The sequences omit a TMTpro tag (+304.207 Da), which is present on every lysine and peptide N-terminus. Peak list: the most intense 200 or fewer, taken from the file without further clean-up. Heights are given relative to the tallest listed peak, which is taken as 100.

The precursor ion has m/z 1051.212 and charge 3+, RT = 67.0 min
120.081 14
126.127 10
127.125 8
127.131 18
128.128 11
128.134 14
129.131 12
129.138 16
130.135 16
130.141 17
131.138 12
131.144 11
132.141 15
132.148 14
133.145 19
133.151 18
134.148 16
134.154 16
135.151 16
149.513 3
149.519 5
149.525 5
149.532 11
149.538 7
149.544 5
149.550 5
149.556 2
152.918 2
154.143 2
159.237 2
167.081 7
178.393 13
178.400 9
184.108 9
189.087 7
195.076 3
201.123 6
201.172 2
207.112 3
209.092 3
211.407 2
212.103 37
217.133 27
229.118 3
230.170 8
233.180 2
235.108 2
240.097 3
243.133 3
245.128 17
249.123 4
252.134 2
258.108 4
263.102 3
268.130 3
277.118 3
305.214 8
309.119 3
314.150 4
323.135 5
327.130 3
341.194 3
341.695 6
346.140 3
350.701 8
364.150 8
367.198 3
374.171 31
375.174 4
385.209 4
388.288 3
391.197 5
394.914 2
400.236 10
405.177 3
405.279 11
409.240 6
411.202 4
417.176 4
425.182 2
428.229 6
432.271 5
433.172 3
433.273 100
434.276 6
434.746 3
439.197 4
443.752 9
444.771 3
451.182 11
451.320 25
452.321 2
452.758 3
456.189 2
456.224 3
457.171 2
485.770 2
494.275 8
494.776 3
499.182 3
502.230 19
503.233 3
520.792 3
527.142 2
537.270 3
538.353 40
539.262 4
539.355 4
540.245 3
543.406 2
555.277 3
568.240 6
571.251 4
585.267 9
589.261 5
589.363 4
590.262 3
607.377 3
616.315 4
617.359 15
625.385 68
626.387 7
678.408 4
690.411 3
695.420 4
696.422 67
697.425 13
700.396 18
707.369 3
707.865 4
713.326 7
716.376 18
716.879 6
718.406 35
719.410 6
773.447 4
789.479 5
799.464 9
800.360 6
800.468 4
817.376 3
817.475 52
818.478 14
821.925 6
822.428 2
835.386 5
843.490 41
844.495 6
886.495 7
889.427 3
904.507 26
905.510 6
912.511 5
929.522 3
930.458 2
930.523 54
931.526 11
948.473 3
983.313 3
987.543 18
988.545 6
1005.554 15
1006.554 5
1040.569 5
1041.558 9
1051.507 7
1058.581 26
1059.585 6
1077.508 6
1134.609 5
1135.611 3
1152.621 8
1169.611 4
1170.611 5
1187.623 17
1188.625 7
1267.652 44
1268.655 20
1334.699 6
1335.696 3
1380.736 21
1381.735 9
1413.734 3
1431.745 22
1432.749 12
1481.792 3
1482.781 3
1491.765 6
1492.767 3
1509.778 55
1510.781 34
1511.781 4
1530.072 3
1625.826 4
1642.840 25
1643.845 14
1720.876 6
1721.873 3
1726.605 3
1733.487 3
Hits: {"QPSTVSTFDLEPNPFEQSFASSK": "99%"}
Mods: only the fixed ones
Formula: C129[13C]14H217N29[15N]4O46
Species: Saccharomyces cerevisiae
Measured neutral mass: 3150.614 Da
Residues whose order the peaks leave open: P2-S3, P12-N13
Ions assigned: 120.081: immonium F, 126.127: reporter, 127.125: reporter, 127.131: reporter, 128.128: reporter, 128.134: reporter, 129.131: reporter, 129.138: reporter, 130.135: reporter, 130.141: reporter, 131.138: reporter, 131.144: reporter, 132.141: reporter, 132.148: reporter, 133.145: reporter, 133.151: reporter, 134.148: reporter, 134.154: reporter, 135.151: reporter, 184.108: internal PN-CO, 189.087: internal ST, 201.123: internal TV, 207.112: internal SF-CO, 212.103: internal PN, 217.133: internal PF-CO, 229.118: internal DL, 235.108: internal SF, 240.097: internal EQ-H2O, 243.133: internal LE, 245.128: internal PF, 249.123: internal TF, 258.108: internal EQ, 263.102: internal FD, 277.118: internal FE, 305.214: whole tag, 346.140: internal TFD-H2O, 364.150: internal TFD, 374.171: internal PFE, 375.174: internal PFE 13C, 385.209: internal PSTV, 405.177: internal FEQ, 405.279: a(1), 433.273: b(1), 434.276: b(1) 13C, 451.182: internal STFD, 451.320: y(1), 452.321: y(1) 13C, 456.224: internal PNPF, 502.230: internal PFEQ, 503.233: internal PFEQ 13C, 520.792: y(7)-H2O^2, 538.353: y(2), 539.355: y(2) 13C, 585.267: internal PNPFE, 589.261: internal PFEQS, 589.363: a(3), 590.262: internal PFEQS 13C, 607.377: y(3)-H2O, 617.359: b(3), 625.385: y(3), 626.387: y(3) 13C, 678.408: y(4)-H2O, 690.411: a(4), 696.422: y(4), 697.425: y(4) 13C, 700.396: b(4)-H2O, 707.369: y(10)-H2O^2, 707.865: y(10)-NH3^2, 713.326: internal PNPFEQ, 716.376: y(10)^2, 716.879: y(10)^2 13C, 718.406: b(4), 719.410: b(4) 13C, 789.479: a(5), 799.464: b(5)-H2O, 800.468: b(5)-H2O 13C, 817.475: b(5), 818.478: b(5) 13C, 821.925: y(12)^2, 822.428: y(12)^2 13C, 843.490: y(5), 844.495: y(5) 13C, 886.495: b(6)-H2O, 904.507: b(6), 905.510: b(6) 13C, 912.511: y(6)-H2O, 930.523: y(6), 931.526: y(6) 13C, 987.543: b(7)-H2O, 988.545: b(7)-H2O 13C, 1005.554: b(7), 1006.554: b(7) 13C, 1040.569: y(7)-H2O, 1041.558: y(7)-NH3, 1058.581: y(7), 1059.585: y(7) 13C, 1134.609: b(8)-H2O, 1135.611: b(8)-H2O 13C, 1152.621: b(8), 1169.611: y(8)-H2O, 1170.611: y(8)-H2O 13C, 1187.623: y(8), 1188.625: y(8) 13C, 1267.652: b(9), 1268.655: b(9) 13C, 1334.699: y(9), 1335.696: y(9) 13C, 1380.736: b(10), 1381.735: b(10) 13C, 1413.734: y(10)-H2O, 1431.745: y(10), 1432.749: y(10) 13C, 1481.792: a(11), 1491.765: b(11)-H2O, 1492.767: b(11)-H2O 13C, 1509.778: b(11), 1510.781: b(11) 13C, 1511.781: b(11) 13C2, 1625.826: y(12)-NH3, 1642.840: y(12), 1643.845: y(12) 13C, 1720.876: b(13), 1721.873: b(13) 13C

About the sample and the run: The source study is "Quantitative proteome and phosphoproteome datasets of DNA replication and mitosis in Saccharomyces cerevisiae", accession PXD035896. Sample organism: Saccharomyces cerevisiae. Sample details: strain: W303; material: cells; genotype: wild type; medium: YEPD (yeast extract, peptone, glucose); method: TMT isobaric labelling. The protease here was trypsin. The peptide ions were fragmented by HCD.